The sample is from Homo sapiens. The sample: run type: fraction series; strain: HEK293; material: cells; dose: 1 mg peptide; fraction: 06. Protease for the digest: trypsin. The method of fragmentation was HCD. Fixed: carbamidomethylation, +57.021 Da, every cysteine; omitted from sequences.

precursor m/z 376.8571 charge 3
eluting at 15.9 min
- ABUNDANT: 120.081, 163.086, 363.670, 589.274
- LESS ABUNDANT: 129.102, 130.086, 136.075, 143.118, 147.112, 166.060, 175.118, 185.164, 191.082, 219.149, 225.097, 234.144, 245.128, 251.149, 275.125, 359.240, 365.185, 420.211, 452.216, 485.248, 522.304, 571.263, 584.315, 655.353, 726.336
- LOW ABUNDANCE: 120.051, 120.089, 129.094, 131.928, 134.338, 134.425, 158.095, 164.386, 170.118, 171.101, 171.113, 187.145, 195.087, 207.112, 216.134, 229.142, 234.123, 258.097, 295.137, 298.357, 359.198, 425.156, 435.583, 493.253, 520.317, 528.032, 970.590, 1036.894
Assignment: (+43.01)-FVIHHSMSK
Confidence in the match: 0.99
PTMs: carbamylation on the N-terminus; Monoisotopic mass: 1127.5546 Da; Mass error: -4.5 ppm; Bonds covered: 8 of 8; Source protein: ATP-dependent DNA helicase Q1 (RECQL, P46063); Location: 385-393; Protein's organism: Homo sapiens; Measured neutral mass: 1127.549 Da; Stretches of unproven order: none
Labelled peaks: 120.08 [F immonium]; 129.10 [y1-H2O]; 130.09 [y1-NH3]; 147.11 [y1]; 163.09 [a1]; 191.08 [b1]; 216.13 [y2-H2O]; 225.10 [HS internal]; 234.14 [y2]; 251.15 [IH internal]; 275.13 [HH internal]; 295.14 [y5^2+]; 363.67 [y6^2+]; 365.19 [y3]; 420.21 [y7^2+]; 452.22 [y4]; 571.26 [y5-H2O]; 589.27 [y5]; 726.34 [y6]